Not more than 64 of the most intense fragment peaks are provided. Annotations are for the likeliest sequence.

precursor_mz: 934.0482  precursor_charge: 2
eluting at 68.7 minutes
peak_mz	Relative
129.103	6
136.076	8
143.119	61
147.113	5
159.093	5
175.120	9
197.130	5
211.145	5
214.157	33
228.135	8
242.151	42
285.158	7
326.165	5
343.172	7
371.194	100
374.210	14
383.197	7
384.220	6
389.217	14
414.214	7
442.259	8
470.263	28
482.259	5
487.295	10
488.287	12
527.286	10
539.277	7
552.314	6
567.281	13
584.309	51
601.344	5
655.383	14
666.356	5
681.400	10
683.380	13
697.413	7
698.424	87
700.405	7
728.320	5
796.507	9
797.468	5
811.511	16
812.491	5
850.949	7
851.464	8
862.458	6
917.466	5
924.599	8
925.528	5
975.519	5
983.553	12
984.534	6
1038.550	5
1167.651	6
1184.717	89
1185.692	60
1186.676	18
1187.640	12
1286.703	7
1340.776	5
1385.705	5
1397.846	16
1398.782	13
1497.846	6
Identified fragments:
- y1-H2O, 129.10
- imm(Y), 136.08
- a1, 143.12
- y1, 147.11
- int(VP), 197.13
- int(LP), 211.15
- a2, 214.16
- b2, 242.15
- b3, 371.19
- int(PYL), 374.21
- y3, 389.22
- b4, 470.26
- int(PYLL), 487.30
- y4, 488.29
- b5, 527.29
- int(PLVNQ), 552.31
- b6, 584.31
- a7, 655.38
- y6-NH3, 681.40
- b7, 683.38
- y6, 698.42
- y7, 811.51
- y8, 924.60
- prec-NH3++, 925.53
- y10, 1184.72
- y13, 1397.85
Potential peptides: {"[+57.0215]-IAEVGGVPYLLPLVNQK": "moderate"}

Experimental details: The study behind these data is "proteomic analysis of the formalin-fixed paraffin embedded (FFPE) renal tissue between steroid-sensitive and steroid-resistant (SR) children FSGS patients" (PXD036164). Taxon: Homo sapiens. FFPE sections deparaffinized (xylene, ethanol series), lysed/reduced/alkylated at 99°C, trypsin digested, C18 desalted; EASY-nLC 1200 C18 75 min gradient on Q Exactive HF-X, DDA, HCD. Sample details: material: kidney biopsy, formalin-fixed paraffin-embedded; clinical group: focal segmental glomerulosclerosis (children). enzyme=trypsin. Spectra were acquired by HCD fragmentation.